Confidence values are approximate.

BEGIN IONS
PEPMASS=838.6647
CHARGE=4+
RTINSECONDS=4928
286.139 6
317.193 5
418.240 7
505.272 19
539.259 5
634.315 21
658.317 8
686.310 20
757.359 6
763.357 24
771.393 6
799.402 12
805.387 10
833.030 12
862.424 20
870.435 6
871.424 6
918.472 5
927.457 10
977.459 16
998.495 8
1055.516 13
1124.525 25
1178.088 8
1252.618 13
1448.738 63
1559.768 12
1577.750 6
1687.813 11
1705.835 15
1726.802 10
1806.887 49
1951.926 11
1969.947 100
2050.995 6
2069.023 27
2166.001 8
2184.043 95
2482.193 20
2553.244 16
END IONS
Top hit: ALEEGWIAGAGIDVYTQEPVKFDVEESTAAR [99%]
PTMs: none; Elemental formula: C149H227N37O51; Precursor error: -0.3 ppm; Bonds covered: 21 of 30; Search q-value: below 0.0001; Source protein: D-3-phosphoglycerate dehydrogenase (SMACR_03452, A0A8S8ZXM4); Protein positions: 301-331; Taxon: Sordaria macrospora
Identified fragments:
y3	317.193
y4	418.240
y5	505.272
y6	634.315
y7	763.357
y8	862.424
y9	977.459
y10	1124.525
y11	1252.618
y13	1448.738
y15	1705.835
y16	1806.887
y17	1969.947
y18	2069.023
y19	2184.043
y23	2482.193
y24	2553.244
b6	686.310
b7	799.402
b8	870.435
b9	927.457
b10	998.495
b11	1055.516
y14-H2O	1559.768
y15-H2O	1687.813
y17-H2O	1951.926
y18-H2O	2050.995
a6	658.317
internal GID	286.139

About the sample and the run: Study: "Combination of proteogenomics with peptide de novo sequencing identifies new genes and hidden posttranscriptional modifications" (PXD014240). Sample: Sordaria macrospora. Proteogenomics study refining the genome annotation of the model fungus Sordaria macrospora by combining database searches, six-frame translation and de novo peptide sequencing. Wild-type mycelium was grown in different media (BMM, CM, SWG) and for different times (2 to 7 days) to cover developmental and physiological states, including detection of A-to-I RNA editing events. Protein digestion was performed with trypsin.